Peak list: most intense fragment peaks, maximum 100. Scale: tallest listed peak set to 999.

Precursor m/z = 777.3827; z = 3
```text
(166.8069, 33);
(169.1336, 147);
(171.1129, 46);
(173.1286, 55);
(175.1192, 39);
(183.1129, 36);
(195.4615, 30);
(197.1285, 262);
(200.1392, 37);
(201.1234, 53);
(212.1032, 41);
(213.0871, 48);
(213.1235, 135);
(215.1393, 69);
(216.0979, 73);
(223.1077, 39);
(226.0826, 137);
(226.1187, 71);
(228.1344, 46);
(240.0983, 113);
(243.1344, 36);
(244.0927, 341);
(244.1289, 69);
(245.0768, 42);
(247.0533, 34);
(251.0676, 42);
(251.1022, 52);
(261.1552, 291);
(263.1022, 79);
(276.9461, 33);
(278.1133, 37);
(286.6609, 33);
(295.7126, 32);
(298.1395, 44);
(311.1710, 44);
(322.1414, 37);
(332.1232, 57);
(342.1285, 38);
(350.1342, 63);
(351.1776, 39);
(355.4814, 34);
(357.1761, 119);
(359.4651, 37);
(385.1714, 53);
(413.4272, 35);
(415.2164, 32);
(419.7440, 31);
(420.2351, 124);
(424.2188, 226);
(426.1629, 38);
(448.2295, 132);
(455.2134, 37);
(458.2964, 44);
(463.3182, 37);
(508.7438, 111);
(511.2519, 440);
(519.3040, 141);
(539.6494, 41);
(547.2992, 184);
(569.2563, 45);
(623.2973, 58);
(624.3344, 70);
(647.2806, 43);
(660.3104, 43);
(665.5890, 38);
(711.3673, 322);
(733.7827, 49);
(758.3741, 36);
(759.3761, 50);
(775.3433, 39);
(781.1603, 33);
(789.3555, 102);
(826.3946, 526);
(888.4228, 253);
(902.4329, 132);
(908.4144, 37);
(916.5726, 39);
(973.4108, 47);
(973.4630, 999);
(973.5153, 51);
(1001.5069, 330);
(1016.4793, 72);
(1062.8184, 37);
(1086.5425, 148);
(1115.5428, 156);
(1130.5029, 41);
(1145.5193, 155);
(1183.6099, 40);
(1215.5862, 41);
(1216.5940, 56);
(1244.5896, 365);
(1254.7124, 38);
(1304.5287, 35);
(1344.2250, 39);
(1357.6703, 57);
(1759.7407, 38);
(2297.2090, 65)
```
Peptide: VPVNHPDEINEIFDSISYNK (secure, 99%)
Mods: none | Calculated monoisotopic mass: 2329.1226 Da | Explained intensity: 73% | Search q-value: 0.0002 | Observed mass: 2329.126 Da | Order not fixed by the main ion series: V1-P2, V3-H5, P6-D7, N19-K20
Identified fragments:
261.1552,y_2 +NK
424.2188,y_3 +Y
511.2519,y_4 +S
624.3344,y_5 +I
711.3673,y_6 +S
826.3946,y_7 +D
973.4630,y_8 +F
1086.5425,y_9 +I
1215.5862,y_10 +E
197.1285,b_2 +VP
547.2992,b_5 +VNH
759.3761,b_7 +PD
888.4228,b_8 +E
1001.5069,b_9 +I
1115.5428,b_10 +N
1244.5896,b_11 +E
1357.6703,b_12 +I
244.1289,y_2-NH3
169.1336,a_2
519.3040,a_5
973.5153,a_9
1216.5940,a_11
173.1286,internal-SI-CO
183.1129,internal-SI-H2O
200.1392,internal-IN-CO
201.1234,internal-SI
213.0871,internal-PD
215.1393,internal-EI-CO
216.0979,internal-NE-CO
223.1077,internal-SY-CO
226.0826,internal-NE-H2O
228.1344,internal-IN
243.1344,internal-EI
244.0927,internal-NE
245.0768,internal-DE
251.1022,internal-SY
263.1022,internal-FD
278.1133,internal-YN
311.1710,internal-PVN
332.1232,internal-FDS-H2O
342.1285,internal-PDE
350.1342,internal-FDS
351.1776,internal-VNH
357.1761,internal-EIN
448.2295,internal-PVNH
455.2134,internal-PDEI
569.2563,internal-PDEIN
660.3104,internal-PVNHPD

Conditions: Protease: trypsin. Recorded on Q Exactive.